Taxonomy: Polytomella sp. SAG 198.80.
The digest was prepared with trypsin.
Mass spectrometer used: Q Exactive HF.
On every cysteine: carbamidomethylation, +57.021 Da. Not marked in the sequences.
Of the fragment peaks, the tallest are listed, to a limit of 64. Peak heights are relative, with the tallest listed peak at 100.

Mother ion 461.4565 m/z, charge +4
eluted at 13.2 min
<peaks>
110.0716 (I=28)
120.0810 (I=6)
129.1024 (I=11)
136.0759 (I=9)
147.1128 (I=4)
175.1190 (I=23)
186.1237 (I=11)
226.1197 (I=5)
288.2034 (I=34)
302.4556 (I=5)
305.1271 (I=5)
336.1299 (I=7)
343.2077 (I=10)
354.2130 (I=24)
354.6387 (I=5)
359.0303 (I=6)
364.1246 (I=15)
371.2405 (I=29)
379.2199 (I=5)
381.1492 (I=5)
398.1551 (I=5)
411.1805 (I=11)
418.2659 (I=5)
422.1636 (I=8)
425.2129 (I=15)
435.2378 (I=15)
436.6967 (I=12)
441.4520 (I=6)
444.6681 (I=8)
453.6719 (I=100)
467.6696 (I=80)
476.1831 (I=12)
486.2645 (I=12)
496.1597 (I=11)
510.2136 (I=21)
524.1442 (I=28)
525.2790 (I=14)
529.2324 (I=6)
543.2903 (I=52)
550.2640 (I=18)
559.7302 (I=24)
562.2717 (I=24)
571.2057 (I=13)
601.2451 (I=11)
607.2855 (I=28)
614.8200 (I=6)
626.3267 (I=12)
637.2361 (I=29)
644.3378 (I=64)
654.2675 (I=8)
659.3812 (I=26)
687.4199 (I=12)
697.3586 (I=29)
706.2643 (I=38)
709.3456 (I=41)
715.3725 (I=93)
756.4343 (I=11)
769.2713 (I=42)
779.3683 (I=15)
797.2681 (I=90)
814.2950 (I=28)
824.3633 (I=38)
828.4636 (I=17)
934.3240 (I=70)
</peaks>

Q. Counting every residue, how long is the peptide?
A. Residue count: 15.

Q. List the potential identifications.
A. QDHCLCHLATGDM[+15.9949]LR (secure, 99%)

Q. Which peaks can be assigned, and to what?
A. 175.1190 -> y1 | 288.2034 -> y2 | 435.2378 -> y3 | 550.2640 -> y4 | 607.2855 -> y5 | 779.3683 -> y7 | 381.1492 -> b3 | 654.2675 -> b5 | 814.2950 -> b6 | 476.1831 -> b7++ | 371.2405 -> y3-CH4SO | 486.2645 -> y4-CH4SO | 543.2903 -> y5-CH4SO | 644.3378 -> y6-CH4SO | 715.3725 -> y7-CH4SO | 364.1246 -> b3-NH3 | 637.2361 -> b5-NH3 | 797.2681 -> b6-NH3 | 934.3240 -> b7-NH3 | 467.6696 -> b7-NH3++ | 559.7302 -> b9-NH3++ | 411.1805 -> internal HCL | 110.0716 -> immonium H

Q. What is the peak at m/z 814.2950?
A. The m/z 814.2950 peak is b6, meaning the first 6 residues (QDHCLC), charge 1+.